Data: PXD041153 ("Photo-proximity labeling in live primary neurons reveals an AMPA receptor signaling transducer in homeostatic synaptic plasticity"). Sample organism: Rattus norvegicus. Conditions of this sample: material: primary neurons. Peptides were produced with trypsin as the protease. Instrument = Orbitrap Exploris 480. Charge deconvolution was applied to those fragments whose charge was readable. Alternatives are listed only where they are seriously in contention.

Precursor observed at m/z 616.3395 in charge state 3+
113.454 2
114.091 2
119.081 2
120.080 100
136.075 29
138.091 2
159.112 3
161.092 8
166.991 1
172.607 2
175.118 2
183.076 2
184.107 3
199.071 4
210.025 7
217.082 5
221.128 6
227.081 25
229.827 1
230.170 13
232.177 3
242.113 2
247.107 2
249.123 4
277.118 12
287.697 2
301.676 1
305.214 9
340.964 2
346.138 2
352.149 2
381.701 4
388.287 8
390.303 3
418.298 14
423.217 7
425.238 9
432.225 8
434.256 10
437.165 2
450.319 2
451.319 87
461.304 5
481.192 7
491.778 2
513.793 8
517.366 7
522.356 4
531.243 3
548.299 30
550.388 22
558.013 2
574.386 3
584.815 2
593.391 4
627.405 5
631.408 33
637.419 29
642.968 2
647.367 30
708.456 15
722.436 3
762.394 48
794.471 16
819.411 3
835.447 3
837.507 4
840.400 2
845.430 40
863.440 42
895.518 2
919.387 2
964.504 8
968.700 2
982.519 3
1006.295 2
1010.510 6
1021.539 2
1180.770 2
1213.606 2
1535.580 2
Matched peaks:
- 120.08: immonium F
- 451.32: y(1)
- 762.39: b(4)
- 863.44: b(5)
- 845.43: b(5)-H2O
- 647.37: b(3)
- 548.30: b(2)
- 637.42: y(3)
- 550.39: y(2)
- 708.46: y(4)
- 277.12: int. FE
- 434.26: b(1)
- 305.21: whole tag
- 1010.51: b(6)
- 221.13: int. TF-CO
- 217.08: int. DT
- 199.07: int. DT-H2O
- 249.12: int. TF
- 837.51: y(5)
- 835.45: a(5)
- 982.52: a(6)
Best hit: (+304.21)-ENVDTFEASVK(+304.21)
Estimated probability: 99%
Mods: a TMTpro tag on the N-terminus and a TMTpro tag on K11
Monoisotopic mass: 1845.9969 Da
Mass error: -0.1 ppm
Share of listed intensity explained: 62%
Cleavages seen: 10 of 10
Neutral mass: 1845.997 Da